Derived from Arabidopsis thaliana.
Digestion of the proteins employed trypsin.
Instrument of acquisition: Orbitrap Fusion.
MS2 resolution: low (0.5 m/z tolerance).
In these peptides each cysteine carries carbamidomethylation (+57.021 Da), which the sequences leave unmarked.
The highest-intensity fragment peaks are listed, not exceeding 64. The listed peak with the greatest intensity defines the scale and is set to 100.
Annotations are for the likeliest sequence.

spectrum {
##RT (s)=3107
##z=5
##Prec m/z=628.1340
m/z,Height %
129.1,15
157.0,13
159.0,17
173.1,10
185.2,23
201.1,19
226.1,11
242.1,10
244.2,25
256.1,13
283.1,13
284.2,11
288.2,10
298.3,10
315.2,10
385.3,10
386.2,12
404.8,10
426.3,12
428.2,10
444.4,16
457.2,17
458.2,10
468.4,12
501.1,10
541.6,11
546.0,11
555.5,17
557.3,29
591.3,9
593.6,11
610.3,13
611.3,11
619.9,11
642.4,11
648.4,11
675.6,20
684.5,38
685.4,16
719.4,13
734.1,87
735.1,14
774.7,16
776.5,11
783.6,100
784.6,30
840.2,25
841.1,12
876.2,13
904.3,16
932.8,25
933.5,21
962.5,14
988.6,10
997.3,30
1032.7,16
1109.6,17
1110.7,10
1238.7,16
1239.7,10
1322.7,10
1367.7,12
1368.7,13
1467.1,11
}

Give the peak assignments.
244.2: y2
648.4: y5
776.5: y6
962.5: y8
1109.6: y9
555.5: y9(2+)
1238.7: y10
619.9: y10(2+)
1367.7: y11
684.5: y11(2+)
734.1: y12(2+)
783.6: y13(2+)
840.2: y14(2+)
904.3: y16(2+)
932.8: y17(2+)
997.3: y18(2+)
1032.7: y19(2+)
185.2: b2
298.3: b3
385.3: b4
557.3: b6
129.1: y1-18
1110.7: y9+i
1239.7: y10+i

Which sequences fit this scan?
1. LAISTALSSAASAEGGAIVVEEFGEKFEKPK	99%

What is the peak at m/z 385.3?
The peak at m/z 385.3 is the ion b4, which here means the first 4 residues (LAIS), charge 1+.